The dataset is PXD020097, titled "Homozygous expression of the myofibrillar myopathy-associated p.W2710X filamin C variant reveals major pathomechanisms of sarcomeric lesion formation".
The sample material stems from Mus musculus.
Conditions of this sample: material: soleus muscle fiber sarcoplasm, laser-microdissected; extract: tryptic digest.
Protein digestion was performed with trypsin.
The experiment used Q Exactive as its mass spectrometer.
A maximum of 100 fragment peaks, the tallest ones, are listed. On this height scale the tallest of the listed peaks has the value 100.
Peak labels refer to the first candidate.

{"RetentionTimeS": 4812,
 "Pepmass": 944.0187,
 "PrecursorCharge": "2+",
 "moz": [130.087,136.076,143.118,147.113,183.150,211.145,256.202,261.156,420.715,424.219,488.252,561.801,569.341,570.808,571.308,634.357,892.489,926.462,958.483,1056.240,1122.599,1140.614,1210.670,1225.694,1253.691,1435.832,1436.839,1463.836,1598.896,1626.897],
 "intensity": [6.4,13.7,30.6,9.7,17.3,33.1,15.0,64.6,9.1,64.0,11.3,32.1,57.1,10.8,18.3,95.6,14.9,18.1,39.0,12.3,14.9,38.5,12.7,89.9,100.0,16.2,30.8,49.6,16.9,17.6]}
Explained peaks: 147.113 = y1 +K | 261.156 = y2 +N | 424.219 = y3 +Y | 634.357 = y5 +PL | 569.341 = b4 | 892.489 = b7 +PPE | 1140.614 = b9 +FT | 570.808 = b9++ | 1253.691 = b10 +L | 1463.836 = b12 +PL | 1626.897 = b13 +Y | 130.087 = y1-NH3 | 1122.599 = b9-H2O | 561.801 = b9-H2O++ | 143.118 = a1 | 256.202 = a2 | 1225.694 = a10 | 1435.832 = a12 | 1598.896 = a13 | 183.150 = int. LP-CO | 211.145 = int. LP | 488.252 = int. PLYN | 136.076 = imm Y
Proposed sequence: [Carbamidomethyl]-LLERPPEFTLPLYNK, toss-up, 55%; else LLE[Carbamidomethyl]RPPEFTLPLYNK, long shot, 10%; else something else, long shot, 35%
The site of the modification is ambiguous.
Precursor neutral mass: 1886.023 Da